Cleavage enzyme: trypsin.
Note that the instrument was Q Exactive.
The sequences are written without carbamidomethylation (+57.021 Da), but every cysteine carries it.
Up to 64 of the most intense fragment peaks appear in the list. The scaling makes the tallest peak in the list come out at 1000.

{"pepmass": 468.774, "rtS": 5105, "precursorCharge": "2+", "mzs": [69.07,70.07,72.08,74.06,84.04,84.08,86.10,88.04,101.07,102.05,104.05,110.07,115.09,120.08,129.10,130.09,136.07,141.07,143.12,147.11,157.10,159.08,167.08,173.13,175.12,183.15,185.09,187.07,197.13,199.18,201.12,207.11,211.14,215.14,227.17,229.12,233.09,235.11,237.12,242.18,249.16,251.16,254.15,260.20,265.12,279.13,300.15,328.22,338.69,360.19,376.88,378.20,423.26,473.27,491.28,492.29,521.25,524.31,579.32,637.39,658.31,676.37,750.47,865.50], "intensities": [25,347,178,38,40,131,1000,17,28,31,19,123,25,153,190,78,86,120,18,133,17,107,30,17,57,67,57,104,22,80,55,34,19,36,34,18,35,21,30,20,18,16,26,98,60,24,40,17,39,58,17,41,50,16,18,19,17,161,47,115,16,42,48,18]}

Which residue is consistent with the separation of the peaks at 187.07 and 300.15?
Taking the difference yields 113.08, in agreement with leucine or isoleucine (L/I), residue mass 113.08.

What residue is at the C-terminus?
K, that is, lysine.

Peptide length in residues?
8 residues in total.

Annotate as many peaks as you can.
86.10 is Imm-L/I | 129.10 is y1-H2O | 524.31 is y4 | 147.11 is y1 | 84.08 is Imm-K-NH3 | 637.39 is y5 | 159.08 is a2 | 187.07 is b2 | 260.20 is y2 | 136.07 is Imm-Y | 199.18 is internal-II-CO | 130.09 is y1-NH3 | 265.12 is internal-TY | 360.19 is internal-ITY-H2O | 201.12 is internal-DI-CO | 423.26 is y3 | 750.47 is y6 | 378.20 is internal-ITY | 300.15 is b3 | 74.06 is Imm-T | 215.14 is internal-IT | 227.17 is internal-II | 237.12 is internal-TY-CO | 197.13 is internal-IT-H2O | 242.18 is y2-H2O | 229.12 is internal-DI | 865.50 is y7 | 491.28 is internal-IITY | 88.04 is Imm-D | 328.22 is internal-IIT

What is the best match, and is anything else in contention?
ADIITYLK [very high]

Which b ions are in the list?
b2 and b3.

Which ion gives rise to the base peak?
m/z 86.10 corresponds to Imm-L/I, i.e. the immonium ion of leucine or isoleucine.

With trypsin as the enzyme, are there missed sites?
No site was missed.